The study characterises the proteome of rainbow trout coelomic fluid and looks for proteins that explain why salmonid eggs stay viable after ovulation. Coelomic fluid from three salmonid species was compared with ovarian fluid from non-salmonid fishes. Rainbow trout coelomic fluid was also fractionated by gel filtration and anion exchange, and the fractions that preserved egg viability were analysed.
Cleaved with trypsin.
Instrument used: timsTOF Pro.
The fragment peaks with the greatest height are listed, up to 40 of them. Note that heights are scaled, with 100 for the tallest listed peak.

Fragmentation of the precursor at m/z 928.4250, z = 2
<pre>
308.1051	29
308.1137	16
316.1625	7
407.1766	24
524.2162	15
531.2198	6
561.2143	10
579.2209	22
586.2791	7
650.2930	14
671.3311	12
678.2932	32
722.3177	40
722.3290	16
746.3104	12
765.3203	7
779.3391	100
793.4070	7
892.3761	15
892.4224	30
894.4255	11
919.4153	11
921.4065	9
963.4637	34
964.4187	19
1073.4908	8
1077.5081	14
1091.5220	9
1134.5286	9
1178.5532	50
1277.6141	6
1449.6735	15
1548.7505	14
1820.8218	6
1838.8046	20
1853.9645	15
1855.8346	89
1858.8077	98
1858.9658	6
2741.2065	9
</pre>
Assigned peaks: {"308.11": "b2", "407.18": "b3", "524.22": "y4", "561.21": "b5-H2O", "579.22": "b5", "650.29": "a6", "678.29": "b6", "722.32": "y6", "765.32": "b7", "779.34": "y7", "892.42": "y8", "919.42": "precursor-H2O++", "963.46": "y9", "964.42": "b9", "1073.49": "y10-H2O", "1077.51": "b10", "1091.52": "y10", "1134.53": "b11", "1178.55": "y11", "1277.61": "y12", "1449.67": "y14", "1548.75": "y15", "1855.83": "precursor"}
Interpretation: FC[+57.0215]VGDVSQALGPTMDMK
Probability correct: 0.99
Elemental formula: C78H126N20O26S3; Mass error: +2.2 ppm; Share of listed intensity explained: 69%; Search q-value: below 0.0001; Source protein: Urokinase plasminogen activator surface receptor (LOC106578009, A0A1S3NA65); Location: 181-197; Measured neutral mass: 1854.835 Da